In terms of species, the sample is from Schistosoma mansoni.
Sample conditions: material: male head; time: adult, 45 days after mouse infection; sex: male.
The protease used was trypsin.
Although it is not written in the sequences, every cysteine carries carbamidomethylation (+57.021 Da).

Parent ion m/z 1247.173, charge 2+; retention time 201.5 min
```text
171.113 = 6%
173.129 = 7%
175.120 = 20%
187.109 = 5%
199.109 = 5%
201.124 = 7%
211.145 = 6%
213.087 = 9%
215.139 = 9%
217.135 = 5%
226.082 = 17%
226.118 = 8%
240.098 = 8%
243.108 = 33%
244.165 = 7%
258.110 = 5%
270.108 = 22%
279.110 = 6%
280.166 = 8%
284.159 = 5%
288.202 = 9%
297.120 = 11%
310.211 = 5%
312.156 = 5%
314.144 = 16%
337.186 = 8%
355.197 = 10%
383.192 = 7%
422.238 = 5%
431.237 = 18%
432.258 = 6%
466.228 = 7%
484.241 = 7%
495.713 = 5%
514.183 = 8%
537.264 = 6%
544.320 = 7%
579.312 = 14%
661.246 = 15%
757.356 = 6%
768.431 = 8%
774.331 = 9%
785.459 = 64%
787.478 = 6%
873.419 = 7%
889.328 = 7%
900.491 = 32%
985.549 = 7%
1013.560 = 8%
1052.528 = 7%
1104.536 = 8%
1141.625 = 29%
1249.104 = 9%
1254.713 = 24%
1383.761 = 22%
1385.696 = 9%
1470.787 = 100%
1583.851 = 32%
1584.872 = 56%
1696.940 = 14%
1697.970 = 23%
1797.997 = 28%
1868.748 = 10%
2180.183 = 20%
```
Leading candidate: NQAPDGLTLLSELQLDQLLGQAR
Confidence: near certain
Intensity explained: 63%
Cleavages seen: 15 of 22
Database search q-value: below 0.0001
Protein: Signal recognition particle subunit SRP68 (G4VPU6)
Residues: 220-242
Precursor neutral mass: 2492.331 Da
Order taken from the database: N1-Q2, P4-L7, Q17-L18, G20-A22
Assignments:
| m/z | ion |
|---|---|
| 175.120 | y1 |
| 431.237 | y4 |
| 544.320 | y5 |
| 785.459 | y7 |
| 900.491 | y8 |
| 1013.560 | y9 |
| 1141.625 | y10 |
| 1254.713 | y11 |
| 1383.761 | y12 |
| 1470.787 | y13 |
| 1583.851 | y14 |
| 1696.940 | y15 |
| 1797.997 | y16 |
| 2180.183 | y20 |
| 243.108 | b2 |
| 314.144 | b3 |
| 768.431 | y7-NH3 |
| 226.082 | b2-NH3 |
| 297.120 | b3-NH3 |
| 171.113 | int(GL) |
| 173.129 | int(LS-CO) |
| 201.124 | int(LS) |
| 213.087 | int(PD) |
| 215.139 | int(LT) |
| 270.108 | int(PDG) |
| 383.192 | int(PDGL) |
| 484.241 | int(PDGLT) |